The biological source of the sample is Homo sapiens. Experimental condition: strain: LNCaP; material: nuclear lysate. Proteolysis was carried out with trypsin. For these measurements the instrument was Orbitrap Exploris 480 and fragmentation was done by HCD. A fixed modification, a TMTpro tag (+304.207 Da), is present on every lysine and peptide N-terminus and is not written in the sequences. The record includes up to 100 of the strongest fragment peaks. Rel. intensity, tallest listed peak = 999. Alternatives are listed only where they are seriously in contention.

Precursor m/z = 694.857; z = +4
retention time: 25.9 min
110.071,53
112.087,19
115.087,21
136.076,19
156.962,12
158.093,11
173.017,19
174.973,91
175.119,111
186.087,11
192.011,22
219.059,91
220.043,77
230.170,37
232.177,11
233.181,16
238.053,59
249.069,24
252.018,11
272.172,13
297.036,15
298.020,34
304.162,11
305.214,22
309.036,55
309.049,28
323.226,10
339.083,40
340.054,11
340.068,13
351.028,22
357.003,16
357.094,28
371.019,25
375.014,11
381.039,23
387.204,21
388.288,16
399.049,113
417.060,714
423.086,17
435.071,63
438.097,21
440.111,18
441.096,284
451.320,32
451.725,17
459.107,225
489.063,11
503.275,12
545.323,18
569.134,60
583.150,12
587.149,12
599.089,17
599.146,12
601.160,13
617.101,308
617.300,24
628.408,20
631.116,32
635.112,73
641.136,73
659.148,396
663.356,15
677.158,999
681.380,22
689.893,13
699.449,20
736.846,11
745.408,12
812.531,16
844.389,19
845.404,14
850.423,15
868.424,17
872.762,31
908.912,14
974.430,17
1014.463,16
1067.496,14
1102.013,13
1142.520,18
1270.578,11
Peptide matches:
1) LRAALMESQGQQQEERGQQER (90%)
Calculated mass: 2775.4007 Da
Backbone bonds with an ion: 13 of 20
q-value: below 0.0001
Source protein: Nuclear mitotic apparatus protein 1 (NUMA1, Q14980)
Organism: Homo sapiens
Order not shown by the fragments: L1-R2, A4-L5, S8-Q9, Q12-E14, G17-Q19
Fragment assignments: 112.087 [Imm-R-NH3], 158.093 [y1-NH3], 175.119 [y1], 304.162 [y2], 305.214 [intact tag], 323.226 [b3++], 387.204 [y6++], 451.725 [y7++], 545.323 [b7++], 617.300 [y5], 628.408 [b3-NH3], 681.380 [b10++], 699.449 [b4-NH3], 736.846 [y12++], 745.408 [b11++], 812.531 [b5-NH3], 844.389 [y14++], 908.912 [y15++], 974.430 [y16++], 1014.463 [y8-NH3], 1102.013 [y19++], 1142.520 [y9-NH3], 1270.578 [y10-NH3]